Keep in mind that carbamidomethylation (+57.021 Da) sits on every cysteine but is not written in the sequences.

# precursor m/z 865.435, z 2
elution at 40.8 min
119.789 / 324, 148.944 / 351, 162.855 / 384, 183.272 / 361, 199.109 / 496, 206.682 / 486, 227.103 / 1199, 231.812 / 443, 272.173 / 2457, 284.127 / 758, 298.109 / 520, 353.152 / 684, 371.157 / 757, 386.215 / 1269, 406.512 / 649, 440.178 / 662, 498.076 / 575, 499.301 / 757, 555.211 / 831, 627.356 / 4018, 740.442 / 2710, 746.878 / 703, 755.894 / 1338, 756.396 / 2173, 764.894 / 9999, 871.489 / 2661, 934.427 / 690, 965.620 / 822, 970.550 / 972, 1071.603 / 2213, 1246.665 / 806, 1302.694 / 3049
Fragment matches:
m/z 272.17: y2
m/z 386.22: y3
m/z 499.30: y4
m/z 627.36: y5
m/z 740.44: y6
m/z 871.49: y7
m/z 970.55: y8
m/z 1071.60: y9
m/z 1302.69: y12
m/z 764.89: y14 2+
m/z 755.89: y14-H2O 2+
m/z 555.21: b6-NH3
m/z 199.11: int PE-CO
m/z 227.10: int PE
m/z 284.13: int PEG
m/z 371.16: int SPEG
m/z 756.40: y14-H2O 2+ M+1
Shortlist:
1. NSPEGSSTVMLQLNPR | 0.99
PTMs: none
Formula: C71H120N22O26S
Organism: Homo sapiens
Measured neutral mass: 1728.855 Da

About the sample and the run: organism=Homo sapiens. How were the ions fragmented? By HCD.